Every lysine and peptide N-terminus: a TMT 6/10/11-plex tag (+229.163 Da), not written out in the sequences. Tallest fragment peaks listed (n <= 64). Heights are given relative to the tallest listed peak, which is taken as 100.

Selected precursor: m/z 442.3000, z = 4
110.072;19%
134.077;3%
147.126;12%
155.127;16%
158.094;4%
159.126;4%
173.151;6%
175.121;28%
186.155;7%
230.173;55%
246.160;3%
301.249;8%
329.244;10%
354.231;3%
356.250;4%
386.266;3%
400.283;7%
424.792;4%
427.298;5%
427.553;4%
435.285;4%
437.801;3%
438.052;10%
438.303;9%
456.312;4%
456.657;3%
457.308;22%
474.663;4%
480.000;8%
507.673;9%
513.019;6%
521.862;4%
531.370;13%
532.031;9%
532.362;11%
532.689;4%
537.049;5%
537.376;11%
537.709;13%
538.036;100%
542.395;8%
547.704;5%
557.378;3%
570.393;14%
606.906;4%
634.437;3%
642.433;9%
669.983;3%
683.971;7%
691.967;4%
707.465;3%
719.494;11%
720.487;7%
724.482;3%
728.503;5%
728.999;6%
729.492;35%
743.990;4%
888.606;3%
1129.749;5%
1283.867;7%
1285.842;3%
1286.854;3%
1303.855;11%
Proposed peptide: VAGIHKKVAR, probability 99%
Modified residues: only the fixed ones | Molecular formula: C72[13C]12H147N20[15N]3O17 | Matched intensity: 41% | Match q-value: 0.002 | Protein match: Large ribosomal subunit protein eL13 (RPL13, P26373) | Location: 83-92 | Species: Homo sapiens | Order not shown by the fragments: none
Identified fragments: imm(H) 110.072; y1-17 158.094; y1 175.121; intact tag 230.173; y2 246.160; a1 301.249; b1 329.244; b5^2 354.231; b2 400.283; precursor-18^4 437.801; precursor-17^4 438.052; precursor-17^4+i 438.303; y8^3 456.312; b3 457.308; b7^3 474.663; y9^3 480.000; y5-17^2 521.862; b9^3 531.370; a4 542.395; b4 570.393; y8^2 683.971; y9^2 719.494

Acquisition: Species in the dataset: Homo sapiens and Rattus norvegicus. Proteins were subjected to digestion with Arg-C. Fragmentation: HCD; instrument: Orbitrap Fusion Lumos.